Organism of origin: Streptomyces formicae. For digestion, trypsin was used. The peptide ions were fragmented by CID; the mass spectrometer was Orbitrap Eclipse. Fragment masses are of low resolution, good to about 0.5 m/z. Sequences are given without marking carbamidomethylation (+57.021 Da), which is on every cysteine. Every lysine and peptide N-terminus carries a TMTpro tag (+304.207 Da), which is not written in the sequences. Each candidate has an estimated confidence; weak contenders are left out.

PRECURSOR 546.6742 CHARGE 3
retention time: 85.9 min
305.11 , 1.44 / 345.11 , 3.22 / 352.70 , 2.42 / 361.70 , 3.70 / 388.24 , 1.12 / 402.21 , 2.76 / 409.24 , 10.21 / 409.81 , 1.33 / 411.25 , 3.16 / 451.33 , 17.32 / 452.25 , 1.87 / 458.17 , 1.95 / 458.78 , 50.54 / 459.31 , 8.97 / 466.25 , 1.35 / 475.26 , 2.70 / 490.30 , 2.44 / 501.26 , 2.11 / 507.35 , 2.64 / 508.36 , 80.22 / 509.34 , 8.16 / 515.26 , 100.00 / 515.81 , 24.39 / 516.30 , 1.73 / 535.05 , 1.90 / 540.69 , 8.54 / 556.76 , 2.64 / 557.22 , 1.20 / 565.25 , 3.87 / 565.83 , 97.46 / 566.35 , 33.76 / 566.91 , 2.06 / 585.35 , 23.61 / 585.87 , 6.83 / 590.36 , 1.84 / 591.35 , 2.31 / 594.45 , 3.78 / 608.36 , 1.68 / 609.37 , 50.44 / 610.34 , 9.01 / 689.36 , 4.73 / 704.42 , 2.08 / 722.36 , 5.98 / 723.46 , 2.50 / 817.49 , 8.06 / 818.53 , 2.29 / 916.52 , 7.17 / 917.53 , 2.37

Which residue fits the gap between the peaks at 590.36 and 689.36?
Gap of 99.00 observed, consistent with residue mass 99.07 for valine (V).

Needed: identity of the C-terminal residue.
Lysine (K).

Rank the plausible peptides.
1) GDLVQVITGK - 0.99

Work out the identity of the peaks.
y1+	451.33
y2+	508.36
y3+	609.37
y4+	722.36
y4++	361.70
y5++	411.25
y6++	475.26
b3+	590.36
b4+	689.36
b5+	817.49
b5++	409.24
b6+	916.52
b6++	458.78
b7++	515.26
b8++	565.83
b9++	594.45
y2-H2O+	490.30
y3-H2O+	591.35
y4-H2O+	704.42
y5-H2O++	402.21
b9-H2O++	585.35
precursor-H2O+++	540.69
y1+ M+1	452.25
y2+ M+1	509.34
y3+ M+1	610.34
y4+ M+1	723.46
b5+ M+1	818.53
b6+ M+1	917.53

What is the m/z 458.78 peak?
You are looking at b6++ at m/z 458.78, which corresponds to the first 6 residues (GDLVQV), charge 2+.